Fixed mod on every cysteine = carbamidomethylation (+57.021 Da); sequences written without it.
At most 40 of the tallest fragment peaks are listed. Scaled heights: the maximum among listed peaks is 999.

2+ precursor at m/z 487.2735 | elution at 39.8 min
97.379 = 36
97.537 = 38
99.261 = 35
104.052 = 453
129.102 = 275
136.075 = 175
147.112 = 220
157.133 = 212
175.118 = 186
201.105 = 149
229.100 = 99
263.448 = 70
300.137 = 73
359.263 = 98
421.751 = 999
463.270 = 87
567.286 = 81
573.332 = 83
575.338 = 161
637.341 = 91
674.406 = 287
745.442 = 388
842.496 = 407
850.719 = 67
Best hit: MPAVTDLVK
Match confidence: 0.99
Calculated monoisotopic mass: 972.5314 Da
Mass error: +1.1 ppm
Cleavages seen: 6 of 8
From protein: Chaperone protein DnaK (dnaK, A0QQC8)
Protein positions: 319-327
Species: Mycolicibacterium smegmatis
Order not fixed by the main ion series: T5-D6, L7-V8
Identified fragments: 147.112: y1, 359.263: y3, 575.338: y5, 674.406: y6, 745.442: y7, 842.496: y8, 421.751: y8 2+, 229.100: b2, 300.137: b3, 129.102: y1-H2O, 201.105: a2, 104.052: imm M

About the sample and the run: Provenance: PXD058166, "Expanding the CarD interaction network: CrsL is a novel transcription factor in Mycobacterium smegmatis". Material from Mycolicibacterium smegmatis was analysed. Experimental condition: material: cells; genotype: CarD-FLAG; treatment: anhydrotetracycline induction; dose: 1 ng/mL anhydrotetracycline; time: exponential phase (6 h); medium: Middlebrook 7H9 with 0.2% glycerol and 0.05% Tween 80; extract: anti-FLAG immunoprecipitation eluate. The protease here was trypsin. Measured on Orbitrap Fusion Lumos (HCD).